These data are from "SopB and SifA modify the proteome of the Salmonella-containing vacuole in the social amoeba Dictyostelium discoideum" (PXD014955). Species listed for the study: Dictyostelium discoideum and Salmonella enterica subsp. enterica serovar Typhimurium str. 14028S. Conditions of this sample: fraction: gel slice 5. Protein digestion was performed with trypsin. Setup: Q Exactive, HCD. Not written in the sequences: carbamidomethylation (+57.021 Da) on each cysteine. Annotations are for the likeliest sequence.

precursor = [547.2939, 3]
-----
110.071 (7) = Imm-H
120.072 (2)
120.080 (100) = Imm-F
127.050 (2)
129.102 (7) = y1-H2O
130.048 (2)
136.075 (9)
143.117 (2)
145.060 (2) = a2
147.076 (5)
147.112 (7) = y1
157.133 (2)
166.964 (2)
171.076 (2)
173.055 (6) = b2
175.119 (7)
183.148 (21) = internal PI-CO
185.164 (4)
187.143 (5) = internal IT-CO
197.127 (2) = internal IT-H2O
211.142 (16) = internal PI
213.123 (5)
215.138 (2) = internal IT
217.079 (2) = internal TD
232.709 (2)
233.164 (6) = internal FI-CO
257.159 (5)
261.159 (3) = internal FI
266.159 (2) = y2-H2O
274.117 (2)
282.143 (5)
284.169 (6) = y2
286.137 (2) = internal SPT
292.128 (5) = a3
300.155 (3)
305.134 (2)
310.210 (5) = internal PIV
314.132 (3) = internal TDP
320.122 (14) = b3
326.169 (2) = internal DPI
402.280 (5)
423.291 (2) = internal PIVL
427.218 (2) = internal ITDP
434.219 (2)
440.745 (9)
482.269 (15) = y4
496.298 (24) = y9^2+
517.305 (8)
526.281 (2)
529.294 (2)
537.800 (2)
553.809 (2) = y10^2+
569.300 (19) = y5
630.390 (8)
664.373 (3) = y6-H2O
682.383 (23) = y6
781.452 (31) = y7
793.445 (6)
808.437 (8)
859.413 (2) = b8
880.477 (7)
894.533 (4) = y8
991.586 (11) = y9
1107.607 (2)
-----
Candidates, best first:
#1 N(deam)GFITDPIVLSPTHK - firm, 98%
Elemental formula: C75H118N18O23 | Calculated monoisotopic mass: 1638.8617 Da | Intensity explained: 75% | Backbone bonds with an ion: 11 of 14 | Species: Dictyostelium discoideum | Measured neutral mass: 1638.860 Da